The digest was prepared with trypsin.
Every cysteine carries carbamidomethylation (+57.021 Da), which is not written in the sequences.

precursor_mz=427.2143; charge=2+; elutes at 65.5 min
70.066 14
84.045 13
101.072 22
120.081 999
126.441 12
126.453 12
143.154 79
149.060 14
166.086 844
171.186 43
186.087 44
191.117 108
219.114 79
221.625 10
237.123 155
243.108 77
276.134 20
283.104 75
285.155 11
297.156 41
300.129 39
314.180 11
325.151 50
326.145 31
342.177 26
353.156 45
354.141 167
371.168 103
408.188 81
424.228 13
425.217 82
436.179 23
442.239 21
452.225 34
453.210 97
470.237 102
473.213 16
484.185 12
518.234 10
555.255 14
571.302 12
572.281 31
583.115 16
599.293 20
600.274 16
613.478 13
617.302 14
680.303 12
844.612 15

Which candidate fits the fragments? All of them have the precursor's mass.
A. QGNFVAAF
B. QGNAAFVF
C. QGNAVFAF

C, which is QGNAVFAF.

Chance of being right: 0.99
Peak labels: Q-NH3 immonium (84.045) | a1 (101.072) | F immonium (120.081) | y1 (166.086) | b2 (186.087) | y2-H2O (219.114) | y2 (237.123) | int(GNA) (243.108) | b3-NH3 (283.104) | int(NAV) (285.155) | b3 (300.129) | int(GNAV) (342.177) | b4-H2O (353.156) | b4-NH3 (354.141) | b4 (371.168) | a5 (442.239) | b5-H2O (452.225) | b5-NH3 (453.210) | b5 (470.237) | b6-H2O (599.293) | b6-NH3 (600.274) | b6 (617.302)